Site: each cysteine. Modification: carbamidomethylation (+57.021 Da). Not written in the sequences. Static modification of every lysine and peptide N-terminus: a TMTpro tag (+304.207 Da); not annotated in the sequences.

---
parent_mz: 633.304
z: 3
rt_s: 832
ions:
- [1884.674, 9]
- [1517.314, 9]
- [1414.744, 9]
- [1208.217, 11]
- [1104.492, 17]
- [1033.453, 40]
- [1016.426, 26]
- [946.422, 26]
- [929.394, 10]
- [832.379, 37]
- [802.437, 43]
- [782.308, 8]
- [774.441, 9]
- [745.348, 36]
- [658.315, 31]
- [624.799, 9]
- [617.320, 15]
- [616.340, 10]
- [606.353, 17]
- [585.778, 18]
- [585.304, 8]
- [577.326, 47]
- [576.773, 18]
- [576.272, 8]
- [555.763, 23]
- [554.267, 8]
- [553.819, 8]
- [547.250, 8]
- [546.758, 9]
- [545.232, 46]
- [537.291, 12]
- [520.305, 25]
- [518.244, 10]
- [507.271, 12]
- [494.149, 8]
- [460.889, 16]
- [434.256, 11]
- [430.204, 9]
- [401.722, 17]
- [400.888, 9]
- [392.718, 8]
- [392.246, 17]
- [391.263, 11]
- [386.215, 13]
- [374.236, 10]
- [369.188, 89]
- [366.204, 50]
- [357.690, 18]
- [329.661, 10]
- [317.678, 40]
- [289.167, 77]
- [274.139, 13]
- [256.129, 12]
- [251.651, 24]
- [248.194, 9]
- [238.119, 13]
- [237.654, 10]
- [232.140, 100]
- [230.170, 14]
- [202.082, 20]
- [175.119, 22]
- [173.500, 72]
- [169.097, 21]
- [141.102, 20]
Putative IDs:
1. SQGGPASNSSLDM[+15.9949]NGR (prob. 0.90)
Modified residues: oxidation on M13
Elemental formula: C68[13C]7H125N23[15N]2O30S
Theoretical neutral mass: 1896.8920 Da
Intensity explained: 21%
Bond coverage: 6 of 15
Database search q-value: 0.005
Protein: calcium/calmodulin-dependent protein kinase (Camkk2, F1LPT4)
Position in protein: 104-119
Stretches of unproven order: G4-A6, S7-N14
Annotation:
y1 175.119
y2 232.140
b1 392.246
b2 520.305
b3 577.326
b4-H2O 616.340
b4-NH3 617.320
a6 774.441
b6 802.437

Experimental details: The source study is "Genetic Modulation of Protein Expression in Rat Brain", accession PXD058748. The sample under study is from Rattus norvegicus. For digestion, trypsin was used. Measured on Orbitrap Fusion (HCD).